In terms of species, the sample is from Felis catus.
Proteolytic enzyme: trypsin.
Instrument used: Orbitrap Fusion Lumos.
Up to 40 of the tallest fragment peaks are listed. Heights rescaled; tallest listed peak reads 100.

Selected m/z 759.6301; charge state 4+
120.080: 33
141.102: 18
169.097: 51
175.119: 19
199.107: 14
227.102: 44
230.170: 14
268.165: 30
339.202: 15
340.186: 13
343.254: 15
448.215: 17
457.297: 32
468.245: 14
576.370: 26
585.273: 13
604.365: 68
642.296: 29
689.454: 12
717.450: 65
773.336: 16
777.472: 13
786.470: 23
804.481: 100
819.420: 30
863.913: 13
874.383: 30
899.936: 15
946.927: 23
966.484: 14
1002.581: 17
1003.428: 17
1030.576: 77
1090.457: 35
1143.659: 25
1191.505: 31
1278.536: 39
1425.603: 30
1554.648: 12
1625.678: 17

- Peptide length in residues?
  Number of residues: 26.

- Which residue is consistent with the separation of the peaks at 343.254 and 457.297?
  The match is asparagine (N): gap 114.043, residue mass 114.043.

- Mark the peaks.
  175.119 -> y1 | 448.215 -> y4 | 585.273 -> y5 | 642.296 -> y6 | 773.336 -> y7 | 874.383 -> y8 | 1003.428 -> y9 | 1090.457 -> y10 | 1191.505 -> y11 | 1278.536 -> y12 | 1425.603 -> y13 | 1554.648 -> y14 | 1625.678 -> y15 | 946.927 -> y18++ | 343.254 -> b1 | 457.297 -> b2 | 604.365 -> b3 | 717.450 -> b4 | 804.481 -> b5 | 1030.576 -> b7 | 1143.659 -> b8 | 786.470 -> b5-H2O | 576.370 -> a3 | 689.454 -> a4 | 1002.581 -> a7 | 141.102 -> internal PA-CO | 169.097 -> internal PA | 199.107 -> internal PE-CO | 227.102 -> internal PE | 268.165 -> internal PAV | 339.202 -> internal PAVA | 340.186 -> internal PEL | 468.245 -> internal PAVAE | 120.080 -> imm. F | 230.170 -> cleaved tag

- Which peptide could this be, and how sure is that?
  1) [+229.1629]-LNFLSPELPAVAEFSTSETMGHSADR (0.99)